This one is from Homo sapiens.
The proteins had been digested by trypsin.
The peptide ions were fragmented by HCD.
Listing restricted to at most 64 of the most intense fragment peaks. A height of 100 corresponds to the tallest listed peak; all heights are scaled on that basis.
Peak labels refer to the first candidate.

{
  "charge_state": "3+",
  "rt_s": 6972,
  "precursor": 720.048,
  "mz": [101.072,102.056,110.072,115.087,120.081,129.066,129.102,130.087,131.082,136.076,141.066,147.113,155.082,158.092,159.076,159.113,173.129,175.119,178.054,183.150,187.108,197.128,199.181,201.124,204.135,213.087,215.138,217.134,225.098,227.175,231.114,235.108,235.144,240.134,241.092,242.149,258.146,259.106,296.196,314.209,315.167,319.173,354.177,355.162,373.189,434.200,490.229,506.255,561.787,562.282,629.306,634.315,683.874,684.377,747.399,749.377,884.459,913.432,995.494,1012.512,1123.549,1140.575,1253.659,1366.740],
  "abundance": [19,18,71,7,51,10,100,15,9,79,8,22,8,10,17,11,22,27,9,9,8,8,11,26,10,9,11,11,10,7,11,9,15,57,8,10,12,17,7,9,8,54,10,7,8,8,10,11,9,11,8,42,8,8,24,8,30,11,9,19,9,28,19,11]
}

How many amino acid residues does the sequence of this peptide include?
Residues: 20.

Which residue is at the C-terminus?
Residue: arginine (R).

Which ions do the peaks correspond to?
ion	m/z
y1	175.119
y3	319.173
y4	434.200
y6	634.315
y7	747.399
y8	884.459
y9	1012.512
y10	1140.575
y11	1253.659
y12	1366.740
y12^2+	683.874
b2	159.076
b3	258.146
y1-17	158.092
y9-17	995.494
y10-17	1123.549
y10-18^2+	561.787
y10-17^2+	562.282
b2-18	141.066
b3-18	240.134
a2	131.082
SV-28 internal	159.113
SI-28 internal	173.129
SV internal	187.108
IL-28 internal	199.181
SI internal	201.124
IL internal	227.175
GNS-18 internal	241.092
IQ internal	242.149
GNS internal	259.106
SIL-18 internal	296.196
SIL internal	314.209
NSI internal	315.167
imm. Q	101.072
imm. H	110.072
imm. Y	136.076
y12^2+ isotope	684.377

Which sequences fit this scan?
ASVYGNSILIQQHISIDGSR
Confidence: 0.99